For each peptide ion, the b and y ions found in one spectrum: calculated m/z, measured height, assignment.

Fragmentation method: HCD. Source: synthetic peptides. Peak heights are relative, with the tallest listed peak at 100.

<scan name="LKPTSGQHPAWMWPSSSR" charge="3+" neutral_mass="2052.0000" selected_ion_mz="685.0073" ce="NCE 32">
<mzs>175.119 242.186 267.138 436.215 533.268 602.317 602.782 667.837 671.311 719.347 807.368 850.388 857.891 906.418 1036.467 1107.504 1204.557 1341.616</mzs>
<intensities>7 25 6 2 51 1 5 1 5 24 12 16 11 100 16 5 51 4</intensities>
<ion>"y1" "b2" "y5^2+" "y4" "y5" "b11^2+" "y10^2+" "b12^2+" "y11^2+" "y6" "y14^2+" "y7" "y15^2+" "y16^2+" "y8" "y9" "y10" "y11"</ion>
</scan>

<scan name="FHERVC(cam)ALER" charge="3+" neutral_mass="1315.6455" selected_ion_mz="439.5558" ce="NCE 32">
<mzs>175.119 209.126 244.645 285.135 285.643 304.162 324.660 335.177 374.195 414.177 415.192 417.246 450.711 452.245 488.283 507.253 516.766 570.278 571.774 585.296 648.313 669.347 747.382 829.377 900.414 1013.499</mzs>
<intensities>20 1 1 19 2 5 1 1 1 1 2 7 2 17 9 2 100 1 1 44 7 1 5 1 1 1</intensities>
<ion>"y1" "y3^2+" "y4^2+" "b2" "b4^2+" "y2" "y5^2+" "b5^2+" "y6^2+" "b3" "b6^2+" "y3" "b7^2+" "y7^2+" "y4" "b8^2+" "y8^2+" "b4" "b9^2+" "y9^2+" "y5" "b5" "y6" "b6" "b7" "b8"</ion>
</scan>

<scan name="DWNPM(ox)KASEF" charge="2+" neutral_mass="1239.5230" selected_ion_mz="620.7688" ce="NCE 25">
<mzs>166.086 295.129 302.114 382.161 394.673 413.194 416.156 430.192 453.198 470.216 473.708 538.229 563.255 581.293 728.328 788.340 825.381 859.377 939.424 946.409 1075.451</mzs>
<intensities>25 4 61 3 1 13 22 3 4 18 2 3 1 6 4 2 100 10 30 13 17</intensities>
<ion>"y1" "y2" "b2" "y3" "b6^2+" "y7^2+" "b3" "b7^2+" "y4" "y8^2+" "b8^2+" "b9^2+" "y9^2+" "y5" "y6" "b6" "y7" "b7" "y8" "b8" "b9"</ion>
</scan>

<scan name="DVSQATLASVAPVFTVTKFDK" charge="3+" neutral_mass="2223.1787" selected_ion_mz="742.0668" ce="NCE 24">
<mzs>147.113 215.103 302.135 430.193 501.230 537.303 591.332 602.278 626.850 676.385 715.362 719.901 755.419 811.961 838.467 862.485 898.004 962.033 1005.549 1181.656 1252.694 1438.794</mzs>
<intensities>11 22 22 17 22 12 21 7 20 17 10 47 61 46 11 83 100 38 38 33 15 11</intensities>
<ion>"y1" "b2" "b3" "b4" "b5" "y4" "y10^2+" "b6" "y11^2+" "y12^2+" "b7" "y13^2+" "y14^2+" "y15^2+" "y7" "y16^2+" "y17^2+" "y18^2+" "y19^2+" "y10" "y11" "y13"</ion>
</scan>

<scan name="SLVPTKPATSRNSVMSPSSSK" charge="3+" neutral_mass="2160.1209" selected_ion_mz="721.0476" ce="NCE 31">
<mzs>147.113 201.123 234.145 300.192 321.177 408.209 505.262 592.294 684.333 719.851 723.334 768.378 828.941 832.425 882.949 931.475 981.010 1023.478 1535.748</mzs>
<intensities>7 83 9 9 5 2 20 12 2 4 6 90 2 22 16 100 7 1 11</intensities>
<ion>"y1" "b2" "y2" "b3" "y3" "y4" "y5" "y6" "y13^2+" "y14^2+" "y7" "y15^2+" "b16^2+" "y16^2+" "y17^2+" "y18^2+" "y19^2+" "y10" "y15"</ion>
</scan>

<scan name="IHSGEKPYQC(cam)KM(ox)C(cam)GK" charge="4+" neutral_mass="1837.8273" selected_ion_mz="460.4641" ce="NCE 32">
<mzs>147.113 204.134 251.150 338.182 364.165 396.505 400.167 464.196 501.225 511.200 524.246 530.235 545.728 564.915 575.922 594.254 639.295 658.301 751.333 794.849 799.326 927.385</mzs>
<intensities>11 13 81 11 20 35 5 7 13 25 35 100 28 6 59 78 9 16 8 8 14 8</intensities>
<ion>"y1" "y2" "b2" "b3" "y3" "y9^3+" "y6^2+" "y7^2+" "y12^3+" "y4" "b5" "y13^3+" "y8^2+" "b14^3+" "y14^3+" "y9^2+" "y5" "y10^2+" "y12^2+" "y13^2+" "y6" "y7"</ion>
</scan>

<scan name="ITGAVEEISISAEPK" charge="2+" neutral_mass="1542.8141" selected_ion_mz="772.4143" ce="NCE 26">
<mzs>147.113 215.139 244.166 272.160 343.198 373.208 442.266 444.245 531.277 551.785 571.309 601.319 636.838 644.361 665.348 700.351 715.872 731.393 813.435 844.477 900.467 973.520 1013.551 1100.583 1102.563 1201.631 1272.668 1300.663 1329.690 1430.737</mzs>
<intensities>3 34 46 15 44 9 26 10 32 1 11 4 1 15 2 19 15 59 8 37 4 44 1 1 100 46 8 2 41 7</intensities>
<ion>"y1" "b2" "y2" "b3" "b4" "y3" "b5" "y4" "y5" "y10^2+" "b6" "y11^2+" "y12^2+" "y6" "y13^2+" "b7" "y14^2+" "y7" "b8" "y8" "b9" "y9" "b10" "b11" "y10" "y11" "y12" "b13" "y13" "y14"</ion>
</scan>

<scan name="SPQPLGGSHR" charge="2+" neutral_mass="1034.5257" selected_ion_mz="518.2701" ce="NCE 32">
<mzs>175.119 185.092 257.130 313.151 313.672 362.198 513.253 626.337 723.390 851.448</mzs>
<intensities>8 10 3 7 3 13 21 9 100 13</intensities>
<ion>"y1" "b2" "y5^2+" "b3" "y6^2+" "y7^2+" "y5" "y6" "y7" "y8"</ion>
</scan>